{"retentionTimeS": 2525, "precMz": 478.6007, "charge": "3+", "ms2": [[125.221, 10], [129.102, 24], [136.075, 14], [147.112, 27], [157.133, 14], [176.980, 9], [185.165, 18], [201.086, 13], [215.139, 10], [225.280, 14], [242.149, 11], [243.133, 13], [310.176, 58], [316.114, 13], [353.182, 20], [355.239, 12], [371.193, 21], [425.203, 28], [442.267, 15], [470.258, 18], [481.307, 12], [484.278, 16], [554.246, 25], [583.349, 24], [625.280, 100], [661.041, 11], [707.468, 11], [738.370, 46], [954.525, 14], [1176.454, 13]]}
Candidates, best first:
- VLELGAIIAEDYK	secure
Mods: none; Formula: C66H108N14O21; Monoisotopic mass: 1432.7813 Da; Bonds covered: 7 of 12; Neutral mass: 1432.780 Da
Annotation: y1-H2O at 129.102, Y immonium at 136.075, y1 at 147.112, a2 at 185.165, int(AE) at 201.086, int(LE-CO) at 215.139, int(LGA) at 242.149, int(LE) at 243.133, y2 at 310.176, int(AED) at 316.114, int(ELGA) at 371.193, y3 at 425.203, y4 at 554.246, b6 at 583.349, y5 at 625.280, y6 at 738.370

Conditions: Proteins were cut into peptides with trypsin. MS/MS on Q Exactive HF, fragmentation by HCD.